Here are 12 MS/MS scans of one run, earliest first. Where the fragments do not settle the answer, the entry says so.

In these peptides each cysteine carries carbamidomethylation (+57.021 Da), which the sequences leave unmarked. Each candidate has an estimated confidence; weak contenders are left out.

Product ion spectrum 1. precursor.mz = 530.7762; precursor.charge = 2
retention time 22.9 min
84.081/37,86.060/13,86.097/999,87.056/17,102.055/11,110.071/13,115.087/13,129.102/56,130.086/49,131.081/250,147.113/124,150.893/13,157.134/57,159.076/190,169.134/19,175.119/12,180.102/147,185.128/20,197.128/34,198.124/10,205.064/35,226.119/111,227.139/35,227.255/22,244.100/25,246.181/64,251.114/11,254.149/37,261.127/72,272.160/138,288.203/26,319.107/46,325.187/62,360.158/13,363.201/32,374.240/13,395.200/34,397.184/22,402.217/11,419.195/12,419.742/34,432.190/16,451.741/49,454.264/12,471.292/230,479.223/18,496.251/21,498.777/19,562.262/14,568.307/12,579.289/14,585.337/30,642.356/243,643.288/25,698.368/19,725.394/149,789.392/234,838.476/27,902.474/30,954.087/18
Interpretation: SAIM(ox)GNPQVK
Confidence: 99%
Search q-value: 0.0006
Observed mass: 1059.538 Da
Termini: one end was not made by the enzyme
Residues the ladder does not order: S1-A2
Interpreted peaks:
imm(L/I) 86.097
a2 131.081
y6 642.356
y7 789.392
y4 471.292
b2 159.076
y7-CH4SO 725.394
b3 272.160
y1 147.113
internal PQ 226.119
internal IM(ox) 261.127
y2 246.181
internal PQV 325.187
internal AI-CO 157.134
y1-H2O 129.102
y8^2+ 451.741
y1-NH3 130.086
internal M(ox)GN 319.107
b3-H2O 254.149
imm(K-NH3) 84.081
internal M(ox)G 205.064
y8-CH4SO^2+ 419.742
y7^2+ 395.200
y7-CH4SO^2+ 363.201
y8 902.474
y5 585.337
y8-CH4SO 838.476
internal GNPQ 397.184
internal AI 185.128
p-CH4SO^2+ 498.777
imm(N) 87.056
internal IM(ox)GN 432.190
y3 374.240
y5-NH3 568.307
y4-NH3 454.264
b4 419.195
internal PQ-CO 198.124

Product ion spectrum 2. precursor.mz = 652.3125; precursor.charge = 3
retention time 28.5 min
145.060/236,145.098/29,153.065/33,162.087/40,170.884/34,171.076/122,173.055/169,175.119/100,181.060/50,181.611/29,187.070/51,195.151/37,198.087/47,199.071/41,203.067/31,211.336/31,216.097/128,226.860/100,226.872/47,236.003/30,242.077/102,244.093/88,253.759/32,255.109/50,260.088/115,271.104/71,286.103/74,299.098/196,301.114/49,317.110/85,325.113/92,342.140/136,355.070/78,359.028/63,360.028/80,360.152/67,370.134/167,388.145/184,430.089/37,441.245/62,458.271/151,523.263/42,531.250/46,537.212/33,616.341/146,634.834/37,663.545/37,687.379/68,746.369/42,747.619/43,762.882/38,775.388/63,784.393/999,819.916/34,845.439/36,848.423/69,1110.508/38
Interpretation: GDSGAP(ox)GERGPP(ox)GTAGTP(ox)GLR
Confidence: 70%
Observed mass: 1953.916 Da
Interpreted peaks:
y16^2+ 784.393
a2 145.060
b4-H2O 299.098
b5 388.145
b2 173.055
b5-H2O 370.134
y4 458.271
y6 616.341
internal SGA 216.097
internal P(ox)G 171.076
b3 260.088
b3-H2O 242.077
y1 175.119
b4 317.110
y18^2+ 848.423
y7 687.379
a5 360.152
y16-H2O^2+ 775.388
y4-NH3 441.245
internal GE 187.070
internal SGA-H2O 198.087
y13^2+ 634.834
y9 845.439
y17^2+ 819.916
internal DS 203.067

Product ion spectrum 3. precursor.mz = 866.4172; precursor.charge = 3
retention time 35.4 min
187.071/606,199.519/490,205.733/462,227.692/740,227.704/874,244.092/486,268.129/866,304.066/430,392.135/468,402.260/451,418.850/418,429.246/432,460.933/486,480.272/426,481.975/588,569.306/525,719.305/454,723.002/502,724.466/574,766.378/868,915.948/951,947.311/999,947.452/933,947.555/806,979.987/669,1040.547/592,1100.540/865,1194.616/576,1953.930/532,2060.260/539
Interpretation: GEGGPP(ox)GAAGPP(ox)GGSGPAGPP(ox)GPQGVKGER
Confidence: 30%
Observed mass: 2596.230 Da
Interpreted peaks:
y20^2+ 915.948
internal GPP(ox) 268.129
y25^2+ 1100.540
y22^2+ 979.987
b2 187.071
y10 1040.547
y12 1194.616
y11^2+ 569.306
b3 244.092

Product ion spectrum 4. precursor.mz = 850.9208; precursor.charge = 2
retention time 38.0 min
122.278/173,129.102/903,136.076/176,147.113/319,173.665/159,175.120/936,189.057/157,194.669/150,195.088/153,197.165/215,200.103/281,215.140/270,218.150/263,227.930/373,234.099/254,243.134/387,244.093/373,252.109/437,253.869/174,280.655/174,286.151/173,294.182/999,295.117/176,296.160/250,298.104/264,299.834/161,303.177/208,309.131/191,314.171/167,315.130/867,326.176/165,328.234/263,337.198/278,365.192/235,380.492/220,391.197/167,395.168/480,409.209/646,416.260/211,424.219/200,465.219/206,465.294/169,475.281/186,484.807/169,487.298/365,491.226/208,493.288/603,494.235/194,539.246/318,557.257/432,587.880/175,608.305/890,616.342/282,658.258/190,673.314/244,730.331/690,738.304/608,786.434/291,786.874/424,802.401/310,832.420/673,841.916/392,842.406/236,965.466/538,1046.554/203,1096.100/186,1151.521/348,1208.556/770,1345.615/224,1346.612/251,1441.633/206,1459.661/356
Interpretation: KIGGHGGEYGEEALQR
Confidence: 99%
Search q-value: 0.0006
Observed mass: 1699.827 Da
Termini: one end was not made by the enzyme
Residues the ladder does not order: G6-E8, G10-E11
Interpreted peaks:
y1 175.120
y11 1208.556
y14^2+ 730.331
b5 493.288
y8 965.466
internal GGH 252.109
y15^2+ 786.874
p-H2O^2+ 841.916
internal GGE 244.093
y4 487.298
y14 1459.661
y9-NH3^2+ 539.246
y7 802.401
y5 616.342
y12 13C 1346.612
internal EAL-H2O 296.160
y12^2+ 673.314
p-NH3^2+ 842.406
internal IGGH 365.192
y12 1345.615
y3 416.260
y2 303.177
y14-H2O 1441.633
internal GGHG 309.131
b5-H2O 475.281
imm(Y) 136.076
y2-NH3 286.151
a5 465.294
internal EAL 314.171

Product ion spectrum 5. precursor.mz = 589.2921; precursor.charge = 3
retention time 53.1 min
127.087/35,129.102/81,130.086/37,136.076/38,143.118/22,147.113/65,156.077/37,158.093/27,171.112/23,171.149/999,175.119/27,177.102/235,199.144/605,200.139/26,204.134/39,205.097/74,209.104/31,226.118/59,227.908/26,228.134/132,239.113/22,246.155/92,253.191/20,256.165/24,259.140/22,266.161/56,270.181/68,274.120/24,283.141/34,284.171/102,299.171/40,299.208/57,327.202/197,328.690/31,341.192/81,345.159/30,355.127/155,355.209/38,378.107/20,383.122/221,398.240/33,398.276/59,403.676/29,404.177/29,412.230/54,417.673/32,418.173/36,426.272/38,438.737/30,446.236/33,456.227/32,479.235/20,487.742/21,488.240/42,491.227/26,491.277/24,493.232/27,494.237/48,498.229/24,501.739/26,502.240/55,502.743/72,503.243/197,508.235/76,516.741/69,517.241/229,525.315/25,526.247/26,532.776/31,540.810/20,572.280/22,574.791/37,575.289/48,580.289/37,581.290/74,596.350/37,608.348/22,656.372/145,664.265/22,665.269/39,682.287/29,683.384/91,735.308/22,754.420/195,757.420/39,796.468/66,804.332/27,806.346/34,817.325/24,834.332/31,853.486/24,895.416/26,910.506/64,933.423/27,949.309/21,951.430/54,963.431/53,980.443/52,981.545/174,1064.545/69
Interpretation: GFSGPQGAP(ox)GHTPIAEAR
Confidence: 40%
Observed mass: 1764.854 Da
Interpreted peaks:
a2 177.102
y6 656.372
y2 246.155
b2 205.097
y10 1064.545
y7 757.420
y4 446.236
y6^2+ 328.690
y10^2+ 532.776
y8-H2O^2+ 438.737
y1-NH3 158.093
y1 175.119
b3-H2O 274.120

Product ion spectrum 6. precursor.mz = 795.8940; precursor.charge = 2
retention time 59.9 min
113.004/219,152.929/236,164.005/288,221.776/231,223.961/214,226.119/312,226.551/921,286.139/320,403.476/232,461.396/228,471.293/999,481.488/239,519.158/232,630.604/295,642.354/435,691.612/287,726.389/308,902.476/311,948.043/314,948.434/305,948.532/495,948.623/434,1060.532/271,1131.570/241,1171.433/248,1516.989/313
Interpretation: GDLSSASAIM(ox)GNPQVK
Confidence: 90%
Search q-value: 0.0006
Observed mass: 1589.773 Da
Termini: one end was not made by the enzyme
Residues the ladder does not order: G1-L3, S7-A8, I9-M10, G11-N12, P13-K16
Interpreted peaks:
y4 471.293
y6 642.354
b3 286.139
y8 902.476
y10 1060.532
y11 1131.570

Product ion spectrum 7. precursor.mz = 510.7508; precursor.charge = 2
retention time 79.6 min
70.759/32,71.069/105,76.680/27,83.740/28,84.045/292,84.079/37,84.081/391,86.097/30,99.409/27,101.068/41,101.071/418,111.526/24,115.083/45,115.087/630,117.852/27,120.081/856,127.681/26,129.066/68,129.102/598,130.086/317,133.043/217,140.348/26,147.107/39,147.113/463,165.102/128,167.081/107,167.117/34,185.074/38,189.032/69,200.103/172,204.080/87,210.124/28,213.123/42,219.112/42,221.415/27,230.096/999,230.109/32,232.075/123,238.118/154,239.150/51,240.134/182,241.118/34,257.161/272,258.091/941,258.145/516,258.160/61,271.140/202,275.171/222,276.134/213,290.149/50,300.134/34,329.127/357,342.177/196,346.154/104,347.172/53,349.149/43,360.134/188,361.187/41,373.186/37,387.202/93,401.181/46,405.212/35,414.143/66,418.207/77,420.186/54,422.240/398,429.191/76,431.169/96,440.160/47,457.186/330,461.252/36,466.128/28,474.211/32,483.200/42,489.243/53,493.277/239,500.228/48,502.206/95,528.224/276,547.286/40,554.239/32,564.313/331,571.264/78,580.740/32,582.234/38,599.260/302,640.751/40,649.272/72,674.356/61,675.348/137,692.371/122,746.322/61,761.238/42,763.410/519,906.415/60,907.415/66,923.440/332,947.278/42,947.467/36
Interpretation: PCAQAAFQK
Confidence: 99%
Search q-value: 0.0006
Observed mass: 1019.487 Da
Termini: one end was not made by the enzyme
Residues the ladder does not order: none
Interpreted peaks:
a2 230.096
b2 258.091
imm(F) 120.081
y1-H2O 129.102
y7 763.410
y2-NH3 258.145
y1 147.113
imm(Q) 101.071
y3 422.240
imm(K-NH3) 84.081
b3 329.127
y8 923.440
y5 564.313
b4 457.186
y1-NH3 130.086
b6 599.260
imm(Q-NH3) 84.045
b5 528.224
y2-H2O 257.161
y4 493.277
y2 275.171
imm(C(cam)) 133.043
internal FQ 276.134
internal AQA 271.140
internal AQAA 342.177
internal CAQ 360.134
internal AQ 200.103
y6-NH3 675.348
internal CA 232.075
y6 692.371
internal CAQA 431.169
internal CA-CO 204.080
a6 571.264
internal QAAF 418.207
a4 429.191
y8-NH3 13C 907.415
b7 746.322
y8-NH3 906.415
internal AFQ 347.172
internal AAF 290.149
a5 500.228
b4-NH3 440.160
internal AF 219.112
y5-NH3 547.286
b6-NH3 582.234
y3-NH3 405.212

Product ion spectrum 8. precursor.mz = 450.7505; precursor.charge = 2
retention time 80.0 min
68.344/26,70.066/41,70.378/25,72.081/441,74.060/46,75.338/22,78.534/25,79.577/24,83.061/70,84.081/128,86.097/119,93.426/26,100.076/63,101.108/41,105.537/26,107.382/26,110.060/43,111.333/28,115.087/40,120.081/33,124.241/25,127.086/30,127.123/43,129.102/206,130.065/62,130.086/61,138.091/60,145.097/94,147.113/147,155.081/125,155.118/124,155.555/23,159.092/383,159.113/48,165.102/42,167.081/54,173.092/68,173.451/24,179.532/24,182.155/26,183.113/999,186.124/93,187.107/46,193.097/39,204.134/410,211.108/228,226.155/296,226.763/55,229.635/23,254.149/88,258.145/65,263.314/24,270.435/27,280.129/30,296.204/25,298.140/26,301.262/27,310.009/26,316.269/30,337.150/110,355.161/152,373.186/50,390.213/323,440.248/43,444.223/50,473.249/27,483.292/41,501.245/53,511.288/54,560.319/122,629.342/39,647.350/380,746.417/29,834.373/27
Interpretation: AT(-h2o)VSGLWGK
Confidence: 85%
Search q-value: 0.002
Observed mass: 899.486 Da
Residues the ladder does not order: A1-T2, G5-L6
Interpreted peaks:
internal T(-h2o)V 183.113
imm(V) 72.081
y2 204.134
imm(W) 159.092
y6 647.350
y3 390.213
a3 226.155
y1-H2O 129.102
y1 147.113
imm(K-NH3) 84.081
b2 155.081
internal T(-h2o)V-CO 155.118
y5 560.319
imm(L/I) 86.097
y2-H2O 186.124
b3 254.149
internal SGL 258.145
y1-NH3 130.086
b6 511.288
y3-NH3 373.186
internal SGLW 444.223
y2-NH3 187.107
internal T(-h2o)V-H2O 165.102
imm(K) 101.108
a6 483.292
y6-H2O 629.342
a2 127.086
y7 746.417

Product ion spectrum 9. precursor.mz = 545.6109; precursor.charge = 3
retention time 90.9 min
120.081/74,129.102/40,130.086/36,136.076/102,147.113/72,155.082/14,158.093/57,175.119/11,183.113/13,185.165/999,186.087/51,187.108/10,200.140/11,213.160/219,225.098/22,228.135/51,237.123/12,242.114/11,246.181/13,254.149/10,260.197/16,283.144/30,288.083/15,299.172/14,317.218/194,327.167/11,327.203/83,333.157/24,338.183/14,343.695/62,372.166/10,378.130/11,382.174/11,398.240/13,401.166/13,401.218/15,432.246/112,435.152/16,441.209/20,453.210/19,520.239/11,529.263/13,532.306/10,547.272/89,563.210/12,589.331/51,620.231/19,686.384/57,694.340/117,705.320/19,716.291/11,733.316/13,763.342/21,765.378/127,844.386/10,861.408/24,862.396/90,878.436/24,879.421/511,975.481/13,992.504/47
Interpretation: YFSHIDVSPGSAQVK
Confidence: 95%
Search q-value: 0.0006
Observed mass: 1633.811 Da
Termini: one end was not made by the enzyme
Residues the ladder does not order: Y1-D6, V7-S8, S11-Q13
Interpreted peaks:
imm(Y) 136.076
imm(F) 120.081
y1 147.113
y7^2+ 343.695
y7 686.384
y6 589.331
y1-H2O 129.102
y1-NH3 130.086
a2 283.144
b6 763.342
y2 246.181
b6^2+ 382.174
y5 532.306

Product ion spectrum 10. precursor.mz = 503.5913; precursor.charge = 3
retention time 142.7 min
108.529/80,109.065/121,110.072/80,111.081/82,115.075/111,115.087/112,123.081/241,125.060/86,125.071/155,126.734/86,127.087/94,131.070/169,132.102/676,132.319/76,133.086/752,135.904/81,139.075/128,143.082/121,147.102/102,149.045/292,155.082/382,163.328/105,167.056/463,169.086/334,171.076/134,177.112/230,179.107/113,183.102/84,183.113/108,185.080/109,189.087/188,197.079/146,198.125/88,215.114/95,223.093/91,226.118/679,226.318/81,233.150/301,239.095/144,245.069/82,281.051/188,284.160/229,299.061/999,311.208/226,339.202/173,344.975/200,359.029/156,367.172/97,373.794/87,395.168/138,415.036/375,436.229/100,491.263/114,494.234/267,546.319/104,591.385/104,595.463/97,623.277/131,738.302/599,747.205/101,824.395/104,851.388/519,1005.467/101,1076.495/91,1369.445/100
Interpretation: AADHVEDLPGALSTL
Confidence: 99%
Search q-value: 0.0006
Observed mass: 1507.752 Da
Termini: one end was not made by the enzyme
Residues the ladder does not order: D3-H4, P9-G10, L12-S13
Interpreted peaks:
internal PGA 226.118
y1 132.102
b7 738.302
b8 851.388
y2 233.150
b5 494.234
internal LPGA 339.202
b2-H2O 125.071
b4 395.168
b6 623.277
b2 143.082
a2 115.087
b10 1005.467
a4 367.172
b11 1076.495
imm(H) 110.072

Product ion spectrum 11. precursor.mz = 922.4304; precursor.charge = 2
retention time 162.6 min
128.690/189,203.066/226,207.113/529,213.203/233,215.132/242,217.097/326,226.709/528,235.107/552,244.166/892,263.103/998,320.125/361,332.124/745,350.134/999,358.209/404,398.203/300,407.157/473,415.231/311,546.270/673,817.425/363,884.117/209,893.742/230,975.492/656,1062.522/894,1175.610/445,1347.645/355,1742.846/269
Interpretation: FDSFGDLSSASAIMGNPK
Confidence: 99%
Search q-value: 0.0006
Observed mass: 1842.846 Da
Termini: one end was not made by the enzyme
Residues the ladder does not order: F1-D2, F4-D6, S9-A10, S11-I13, P17-K18
Interpreted peaks:
b3 350.134
b2 263.103
y11 1062.522
y2 244.166
b3-H2O 332.124
y5 546.270
y10 975.492
a2 235.107
internal DSFG 407.157
y12 1175.610
y3 358.209
y8 817.425
internal FGD 320.125
y4 415.231
y4-NH3 398.203
internal DS 203.066

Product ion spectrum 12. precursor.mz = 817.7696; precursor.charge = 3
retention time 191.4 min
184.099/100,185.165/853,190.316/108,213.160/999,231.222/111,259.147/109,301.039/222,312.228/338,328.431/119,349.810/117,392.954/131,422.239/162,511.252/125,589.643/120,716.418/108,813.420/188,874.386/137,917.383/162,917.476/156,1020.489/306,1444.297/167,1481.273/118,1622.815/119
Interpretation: VIVLGHHLGKEFTPCAQAAFQK
Confidence: 60%
Observed mass: 2450.287 Da
Interpreted peaks:
b2 213.160
a2 185.165
b3 312.228
y9 1020.489
y3 422.239

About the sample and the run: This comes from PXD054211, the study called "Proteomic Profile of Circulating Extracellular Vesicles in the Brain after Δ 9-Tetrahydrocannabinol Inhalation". The sample originates from Rattus norvegicus. The study asks whether inhaled delta-9-tetrahydrocannabinol (THC) changes the protein cargo of extracellular vesicles circulating in rat cerebrospinal fluid. Male and female rats received acute (single 1 h session) or chronic (14 days) aerosolized THC or vehicle; CSF from 3 rats of the same sex and treatment was pooled per sample and EVs were analysed by label-free proteomics. Conditions of this sample: strain: Wistar; material: cerebrospinal fluid extracellular vesicles; extract: size-exclusion EV isolation, RIPA lysis, tryptic digest. Digested with trypsin. The experiment used Q Exactive HF-X as its mass spectrometer.